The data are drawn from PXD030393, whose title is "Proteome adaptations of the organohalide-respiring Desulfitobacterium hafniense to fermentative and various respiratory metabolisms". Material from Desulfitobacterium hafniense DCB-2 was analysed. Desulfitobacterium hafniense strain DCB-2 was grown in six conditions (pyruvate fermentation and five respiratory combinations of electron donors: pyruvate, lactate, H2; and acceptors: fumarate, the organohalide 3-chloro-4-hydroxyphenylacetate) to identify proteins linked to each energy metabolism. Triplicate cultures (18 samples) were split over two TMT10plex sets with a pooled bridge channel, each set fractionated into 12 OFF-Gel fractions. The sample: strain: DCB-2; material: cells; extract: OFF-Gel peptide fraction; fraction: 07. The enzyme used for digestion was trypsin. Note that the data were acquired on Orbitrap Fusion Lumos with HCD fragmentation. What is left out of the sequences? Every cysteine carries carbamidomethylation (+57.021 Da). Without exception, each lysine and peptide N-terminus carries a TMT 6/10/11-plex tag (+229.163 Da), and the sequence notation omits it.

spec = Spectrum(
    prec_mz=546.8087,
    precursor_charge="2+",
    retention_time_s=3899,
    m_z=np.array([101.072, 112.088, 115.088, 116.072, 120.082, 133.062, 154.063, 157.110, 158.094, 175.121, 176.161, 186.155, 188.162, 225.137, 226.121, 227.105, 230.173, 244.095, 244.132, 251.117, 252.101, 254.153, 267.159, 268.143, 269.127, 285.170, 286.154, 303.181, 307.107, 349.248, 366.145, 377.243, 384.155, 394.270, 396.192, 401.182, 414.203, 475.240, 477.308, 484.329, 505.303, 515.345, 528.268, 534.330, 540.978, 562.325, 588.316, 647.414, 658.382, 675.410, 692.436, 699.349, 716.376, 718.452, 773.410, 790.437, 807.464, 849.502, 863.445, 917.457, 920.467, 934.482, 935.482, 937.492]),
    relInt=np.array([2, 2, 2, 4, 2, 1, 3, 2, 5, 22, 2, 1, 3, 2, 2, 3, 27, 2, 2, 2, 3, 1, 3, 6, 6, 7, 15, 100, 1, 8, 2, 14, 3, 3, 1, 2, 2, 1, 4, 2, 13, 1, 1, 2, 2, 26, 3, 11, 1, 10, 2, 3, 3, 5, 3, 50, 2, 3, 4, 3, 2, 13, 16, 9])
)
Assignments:
  101.072 immonium Q
  112.088 immonium R-NH3
  120.082 immonium F
  157.110 y1-H2O
  158.094 y1-NH3
  175.121 y1
  230.173 intact tag
  244.095 DQ internal
  285.170 y2-H2O
  286.154 y2-NH3
  303.181 y2
  349.248 a1
  377.243 b1
  401.182 y3-NH3
  414.203 QGID internal
  477.308 a2
  505.303 b2
  534.330 a3
  562.325 b3
  588.316 y5
  647.414 a4
  658.382 b4-NH3
  675.410 b4
  699.349 y6-NH3
  716.376 y6
  773.410 b5-NH3
  790.437 b5
Proposed sequence: FQGIDQR
Certainty: secure
PTMs: only the fixed ones
Cleavages seen: 6 of 6
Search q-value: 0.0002
Protein: t-SNARE coiled-coil homology domain-containing protein (Dhaf_2019, B8FRE1)
Organism: Desulfitobacterium hafniense
Precursor neutral mass: 1091.603 Da
Residues the ladder does not order: none